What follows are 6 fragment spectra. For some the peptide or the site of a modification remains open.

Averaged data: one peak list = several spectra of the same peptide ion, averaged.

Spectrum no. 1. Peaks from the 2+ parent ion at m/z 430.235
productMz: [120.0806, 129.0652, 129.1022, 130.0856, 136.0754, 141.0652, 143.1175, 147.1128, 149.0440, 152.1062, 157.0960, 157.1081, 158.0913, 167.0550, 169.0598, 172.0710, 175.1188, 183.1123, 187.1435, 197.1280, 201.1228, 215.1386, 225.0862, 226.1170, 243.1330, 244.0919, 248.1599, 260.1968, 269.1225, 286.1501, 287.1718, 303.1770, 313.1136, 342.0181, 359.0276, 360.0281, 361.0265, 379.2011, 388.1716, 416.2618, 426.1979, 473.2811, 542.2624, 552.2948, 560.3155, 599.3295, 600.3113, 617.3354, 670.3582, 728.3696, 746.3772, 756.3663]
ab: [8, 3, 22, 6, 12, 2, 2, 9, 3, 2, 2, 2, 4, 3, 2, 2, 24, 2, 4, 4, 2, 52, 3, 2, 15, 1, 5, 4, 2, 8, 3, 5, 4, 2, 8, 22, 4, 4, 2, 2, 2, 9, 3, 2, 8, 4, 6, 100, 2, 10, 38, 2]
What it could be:
* LEGSGLQR	very high, 99%
Monoisotopic mass: 858.4559 Da; Source protein: Protein-glutamine gamma-glutamyltransferase K (TGM1, P22735); Species: Homo sapiens
Peaks accounted for: 175.1188 [y1]; 303.1770 [y2]; 416.2618 [y3]; 473.2811 [y4]; 560.3155 [y5]; 617.3354 [y6]; 746.3772 [y7]; 243.1330 [b2]; 157.1081 [y1-H2O]; 158.0913 [y1-NH3]; 286.1501 [y2-NH3]; 599.3295 [y6-H2O]; 600.3113 [y6-NH3]; 728.3696 [y7-H2O]; 426.1979 [b5-H2O]; 215.1386 [a2]

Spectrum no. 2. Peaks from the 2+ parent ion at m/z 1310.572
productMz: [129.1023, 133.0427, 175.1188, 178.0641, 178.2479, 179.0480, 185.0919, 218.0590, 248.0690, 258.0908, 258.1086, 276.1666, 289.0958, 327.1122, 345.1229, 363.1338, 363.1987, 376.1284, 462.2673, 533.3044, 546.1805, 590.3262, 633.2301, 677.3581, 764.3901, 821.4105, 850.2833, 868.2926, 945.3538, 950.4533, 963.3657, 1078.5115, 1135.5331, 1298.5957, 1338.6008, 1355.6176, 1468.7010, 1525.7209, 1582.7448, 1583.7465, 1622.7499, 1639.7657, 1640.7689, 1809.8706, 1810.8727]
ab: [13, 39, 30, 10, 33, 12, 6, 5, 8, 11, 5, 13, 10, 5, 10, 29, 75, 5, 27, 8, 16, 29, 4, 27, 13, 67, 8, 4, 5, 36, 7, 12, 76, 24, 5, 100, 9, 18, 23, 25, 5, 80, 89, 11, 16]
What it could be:
* TSSC[Carbamidomethyl]GTGC[Carbamidomethyl]GIGGGIGYGQEGSSGAVSTR	very high, 99%
Monoisotopic mass: 2619.1289 Da
Peaks accounted for: 175.1188 [y1]; 276.1666 [y2]; 363.1987 [y3]; 462.2673 [y4]; 533.3044 [y5]; 590.3262 [y6]; 677.3581 [y7]; 764.3901 [y8]; 821.4105 [y9]; 950.4533 [y10]; 1078.5115 [y11]; 1135.5331 [y12]; 1298.5957 [y13]; 1355.6176 [y14]; 1468.7010 [y15]; 1525.7209 [y16]; 1582.7448 [y17]; 1639.7657 [y18]; 1809.8706 [y20]; 868.2926 [b9]; 1338.6008 [y14-NH3]; 1622.7499 [y18-NH3]; 258.1086 [b3-H2O]; 633.2301 [b7-H2O]; 850.2833 [b9-H2O]; 963.3657 [b10-H2O]; 218.0590 [internal C[Carbamidomethyl]G]; 248.0690 [internal SC[Carbamidomethyl]]; 376.1284 [internal C[Carbamidomethyl]GTG]; 133.0427 [C(cam) immonium]; 1583.7465 [y17 13C]; 1640.7689 [y18 13C]; 1810.8727 [y20 13C]

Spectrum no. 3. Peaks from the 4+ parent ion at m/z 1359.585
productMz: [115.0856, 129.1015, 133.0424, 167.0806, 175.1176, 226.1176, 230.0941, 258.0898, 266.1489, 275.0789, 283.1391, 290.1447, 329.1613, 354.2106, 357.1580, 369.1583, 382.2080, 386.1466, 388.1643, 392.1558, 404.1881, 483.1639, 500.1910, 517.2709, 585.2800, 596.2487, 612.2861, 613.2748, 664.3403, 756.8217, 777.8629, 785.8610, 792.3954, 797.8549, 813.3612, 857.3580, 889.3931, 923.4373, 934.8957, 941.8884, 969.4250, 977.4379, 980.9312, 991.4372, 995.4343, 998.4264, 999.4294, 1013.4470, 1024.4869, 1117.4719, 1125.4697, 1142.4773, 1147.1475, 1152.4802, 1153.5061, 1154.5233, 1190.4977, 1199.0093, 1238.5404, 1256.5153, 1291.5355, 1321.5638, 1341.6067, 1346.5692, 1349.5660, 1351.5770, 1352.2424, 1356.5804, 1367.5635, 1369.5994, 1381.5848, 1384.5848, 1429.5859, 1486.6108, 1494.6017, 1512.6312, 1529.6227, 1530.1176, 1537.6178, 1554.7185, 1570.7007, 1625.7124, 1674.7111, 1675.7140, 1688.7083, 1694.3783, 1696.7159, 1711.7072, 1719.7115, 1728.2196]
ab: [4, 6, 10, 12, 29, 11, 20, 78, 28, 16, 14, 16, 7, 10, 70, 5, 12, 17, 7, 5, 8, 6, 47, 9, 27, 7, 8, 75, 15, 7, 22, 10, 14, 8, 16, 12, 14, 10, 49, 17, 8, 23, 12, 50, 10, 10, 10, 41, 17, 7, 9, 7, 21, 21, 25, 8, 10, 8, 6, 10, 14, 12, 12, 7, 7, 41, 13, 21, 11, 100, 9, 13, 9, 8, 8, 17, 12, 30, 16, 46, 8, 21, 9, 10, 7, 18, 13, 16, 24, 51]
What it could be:
* PC[Carbamidomethyl]VPPSC[Carbamidomethyl]HGYTLPGAC[Carbamidomethyl]NIPANVSNC[Carbamidomethyl]NW[Oxidation]FC[Carbamidomethyl]EGSFNGSEKETMQFLNDR	moderate, 70%
* PC[Carbamidomethyl]VPPSC[Carbamidomethyl]HGYTLPGAC[Carbamidomethyl]NIPANVSNC[Carbamidomethyl]NWFC[Carbamidomethyl]EGSFNGSEKETM[Oxidation]QFLNDR	very low, 10%
* PC[Carbamidomethyl]VPPSC[Carbamidomethyl]HGYTLPGAC[Carbamidomethyl]NIP[Oxidation]ANVSNC[Carbamidomethyl]NWFC[Carbamidomethyl]EGSFNGSEKETMQFLNDR	very low, 10%
Localization is not certain.
Peaks accounted for, assuming the first: 175.1176 [y1]; 290.1447 [y2]; 404.1881 [y3]; 517.2709 [y4]; 664.3403 [y5]; 792.3954 [y6]; 923.4373 [y7]; 1024.4869 [y8]; 1554.7185 [y13]; 777.8629 [y13++]; 1356.5804 [y22++]; 258.0898 [b2]; 357.1580 [b3]; 1256.5153 [b11]; 1369.5994 [b12]; 797.8549 [b15++]; 934.8957 [b17++]; 991.4372 [b18++]; 1351.5770 [b12-H2O]; 230.0941 [a2]; 329.1613 [a3]; 1341.6067 [a12]; 226.1176 [internal PGA]; 275.0789 [internal C[Carbamidomethyl]N]; 283.1391 [internal PAN]; 382.2080 [internal PANV]; 386.1466 [internal PGAC[Carbamidomethyl]]; 388.1643 [internal C[Carbamidomethyl]NI]; 500.1910 [internal PGAC[Carbamidomethyl]N]; 613.2748 [internal PGAC[Carbamidomethyl]NI]; 133.0424 [C(cam) immonium]

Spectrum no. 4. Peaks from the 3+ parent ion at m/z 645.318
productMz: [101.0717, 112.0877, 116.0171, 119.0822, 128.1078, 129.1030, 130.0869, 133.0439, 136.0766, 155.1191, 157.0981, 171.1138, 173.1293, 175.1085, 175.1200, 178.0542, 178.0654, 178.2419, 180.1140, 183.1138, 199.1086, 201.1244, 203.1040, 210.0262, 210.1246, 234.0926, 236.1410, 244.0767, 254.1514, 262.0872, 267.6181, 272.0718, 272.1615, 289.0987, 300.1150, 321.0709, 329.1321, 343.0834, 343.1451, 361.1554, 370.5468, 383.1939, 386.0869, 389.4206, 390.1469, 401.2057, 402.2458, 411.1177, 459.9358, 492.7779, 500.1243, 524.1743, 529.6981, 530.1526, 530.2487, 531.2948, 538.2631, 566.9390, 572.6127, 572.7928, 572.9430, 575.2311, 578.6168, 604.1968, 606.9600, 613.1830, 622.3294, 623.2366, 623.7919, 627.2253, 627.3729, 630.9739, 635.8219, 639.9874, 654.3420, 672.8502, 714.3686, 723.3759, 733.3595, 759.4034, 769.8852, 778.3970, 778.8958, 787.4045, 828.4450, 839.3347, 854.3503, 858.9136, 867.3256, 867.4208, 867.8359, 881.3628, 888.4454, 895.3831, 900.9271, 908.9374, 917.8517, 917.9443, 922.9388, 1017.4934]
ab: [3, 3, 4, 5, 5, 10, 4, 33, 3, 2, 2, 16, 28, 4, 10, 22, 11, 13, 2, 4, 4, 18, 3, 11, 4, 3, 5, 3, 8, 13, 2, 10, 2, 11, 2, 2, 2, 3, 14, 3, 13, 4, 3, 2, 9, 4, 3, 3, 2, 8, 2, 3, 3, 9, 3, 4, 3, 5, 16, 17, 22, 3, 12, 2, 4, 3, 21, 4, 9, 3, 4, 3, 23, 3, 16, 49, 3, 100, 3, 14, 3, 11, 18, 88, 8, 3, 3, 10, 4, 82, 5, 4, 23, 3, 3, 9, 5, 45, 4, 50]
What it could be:
* VTC[Carbamidomethyl]QTTVC[Carbamidomethyl]RPVTC[Carbamidomethyl]VPR	very high, 99%
Monoisotopic mass: 1932.9332 Da
Peaks accounted for: 175.1200 [y1]; 828.4450 [y7]; 492.7779 [y8++]; 572.7928 [y9++]; 622.3294 [y10++]; 672.8502 [y11++]; 723.3759 [y12++]; 787.4045 [y13++]; 867.4208 [y14++]; 578.6168 [y14+++]; 917.9443 [y15++]; 201.1244 [b2]; 361.1554 [b3]; 714.3686 [y6-NH3]; 778.3970 [y13-H2O++]; 778.8958 [y13-NH3++]; 858.9136 [y14-NH3++]; 908.9374 [y15-H2O++]; 183.1138 [b2-H2O]; 343.1451 [b3-H2O]; 173.1293 [a2]; 175.1085 [internal TT-CO]; 203.1040 [internal TT]; 234.0926 [internal TC[Carbamidomethyl]-CO]; 244.0767 [internal TC[Carbamidomethyl]-H2O]; 262.0872 [internal TC[Carbamidomethyl]]; 289.0987 [internal C[Carbamidomethyl]Q]; 390.1469 [internal TC[Carbamidomethyl]Q]; 101.0717 [Q immonium]; 112.0877 [R-NH3 immonium]; 133.0439 [C(cam) immonium]

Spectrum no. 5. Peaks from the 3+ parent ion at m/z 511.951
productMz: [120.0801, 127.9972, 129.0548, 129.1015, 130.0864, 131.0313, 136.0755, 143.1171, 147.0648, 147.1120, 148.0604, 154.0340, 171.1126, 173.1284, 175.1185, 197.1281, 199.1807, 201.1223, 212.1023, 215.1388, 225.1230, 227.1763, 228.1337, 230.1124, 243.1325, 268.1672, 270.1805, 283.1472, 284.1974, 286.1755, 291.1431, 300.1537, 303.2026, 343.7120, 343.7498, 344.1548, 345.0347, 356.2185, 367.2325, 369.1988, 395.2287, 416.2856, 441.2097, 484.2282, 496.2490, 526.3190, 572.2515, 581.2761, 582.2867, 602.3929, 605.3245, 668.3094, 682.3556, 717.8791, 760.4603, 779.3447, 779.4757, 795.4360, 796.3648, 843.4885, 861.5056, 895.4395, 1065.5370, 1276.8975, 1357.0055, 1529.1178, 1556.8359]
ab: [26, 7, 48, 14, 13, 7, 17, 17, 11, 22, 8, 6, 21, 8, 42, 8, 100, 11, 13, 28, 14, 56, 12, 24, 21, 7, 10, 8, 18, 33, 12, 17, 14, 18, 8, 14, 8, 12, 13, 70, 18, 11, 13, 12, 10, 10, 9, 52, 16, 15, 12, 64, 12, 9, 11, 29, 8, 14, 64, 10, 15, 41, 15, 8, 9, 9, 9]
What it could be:
* LLELGLVQSPDGHR	very high, 99%
Monoisotopic mass: 1532.8311 Da; Source protein: BPI fold-containing family A member 1 (BPIFA1, Q9NP55); Species: Homo sapiens
Peaks accounted for: 175.1185 [y1]; 369.1988 [y3]; 484.2282 [y4]; 581.2761 [y5]; 291.1431 [y5++]; 668.3094 [y6]; 796.3648 [y7]; 895.4395 [y8]; 1065.5370 [y10]; 227.1763 [b2]; 356.2185 [b3]; 526.3190 [b5]; 779.3447 [y7-NH3]; 496.2490 [y9-NH3++]; 199.1807 [a2]; 143.1171 [internal LG-CO]; 171.1126 [internal LG]; 215.1388 [internal LE-CO]; 225.1230 [internal LE-H2O]; 228.1337 [internal VQ]; 243.1325 [internal LE]; 270.1805 [internal GLV]; 284.1974 [internal LGL]; 300.1537 [internal ELG]; 582.2867 [y5 13C]

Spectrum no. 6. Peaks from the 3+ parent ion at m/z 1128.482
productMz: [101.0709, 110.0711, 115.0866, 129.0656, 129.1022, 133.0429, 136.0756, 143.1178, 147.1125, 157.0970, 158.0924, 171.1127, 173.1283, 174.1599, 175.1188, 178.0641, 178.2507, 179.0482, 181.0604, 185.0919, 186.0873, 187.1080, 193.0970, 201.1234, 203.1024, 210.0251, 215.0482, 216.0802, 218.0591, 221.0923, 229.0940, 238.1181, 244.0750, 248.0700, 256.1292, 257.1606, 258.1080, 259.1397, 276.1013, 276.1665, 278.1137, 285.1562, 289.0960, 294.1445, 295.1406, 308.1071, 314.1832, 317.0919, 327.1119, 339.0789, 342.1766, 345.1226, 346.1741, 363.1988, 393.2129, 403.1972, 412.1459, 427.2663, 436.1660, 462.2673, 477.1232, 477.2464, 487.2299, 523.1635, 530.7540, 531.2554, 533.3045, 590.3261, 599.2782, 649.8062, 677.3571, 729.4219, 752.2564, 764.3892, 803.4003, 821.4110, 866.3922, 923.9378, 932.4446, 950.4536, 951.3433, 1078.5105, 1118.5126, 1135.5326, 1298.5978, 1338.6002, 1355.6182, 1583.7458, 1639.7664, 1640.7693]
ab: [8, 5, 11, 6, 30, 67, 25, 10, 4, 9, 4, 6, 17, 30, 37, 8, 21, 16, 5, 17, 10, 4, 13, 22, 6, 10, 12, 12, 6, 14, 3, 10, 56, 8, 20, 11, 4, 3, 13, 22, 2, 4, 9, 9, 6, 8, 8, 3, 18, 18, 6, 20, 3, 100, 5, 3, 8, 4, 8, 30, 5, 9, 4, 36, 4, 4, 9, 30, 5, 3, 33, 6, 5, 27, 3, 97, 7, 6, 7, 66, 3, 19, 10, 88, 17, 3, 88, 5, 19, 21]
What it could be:
* QPSC[Carbamidomethyl]YQTSSC[Carbamidomethyl]GTGC[Carbamidomethyl]GIGGGIGYGQEGSSGAVSTR	high, 90%
Monoisotopic mass: 3382.4249 Da; Source protein: Keratin-associated protein 1-1 (KRTAP1-1, Q07627); Species: Homo sapiens
Peaks accounted for: 175.1188 [y1]; 276.1665 [y2]; 363.1988 [y3]; 462.2673 [y4]; 533.3045 [y5]; 590.3261 [y6]; 677.3571 [y7]; 764.3892 [y8]; 821.4110 [y9]; 950.4536 [y10]; 1078.5105 [y11]; 1135.5326 [y12]; 1298.5978 [y13]; 649.8062 [y13++]; 1355.6182 [y14]; 1639.7664 [y18]; 158.0924 [y1-NH3]; 259.1397 [y2-NH3]; 346.1741 [y3-NH3]; 803.4003 [y9-H2O]; 932.4446 [y10-H2O]; 530.7540 [y11-H2O++]; 1118.5126 [y12-NH3]; 1338.6002 [y14-NH3]; 295.1406 [b3-H2O]; 101.0709 [a1]; 285.1562 [a3]; 129.0656 [internal GA]; 143.1178 [internal GI-CO]; 157.0970 [internal PS-CO]; 171.1127 [internal GI]; 185.0919 [internal PS]; 186.0873 [internal GQ]; 187.1080 [internal VS]; 193.0970 [internal GY-CO]; 218.0591 [internal C[Carbamidomethyl]G]; 221.0923 [internal GY]; 248.0700 [internal SC[Carbamidomethyl]]; 258.1080 [internal QE]; 278.1137 [internal GYG]; 327.1119 [internal PSC[Carbamidomethyl]-H2O]; 345.1226 [internal PSC[Carbamidomethyl]]; 133.0429 [C(cam) immonium]; 136.0756 [Y immonium]; 531.2554 [y11-H2O++ 13C]; 1640.7693 [y18 13C]

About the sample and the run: The sample material stems from Homo sapiens. Fragmentation type: HCD.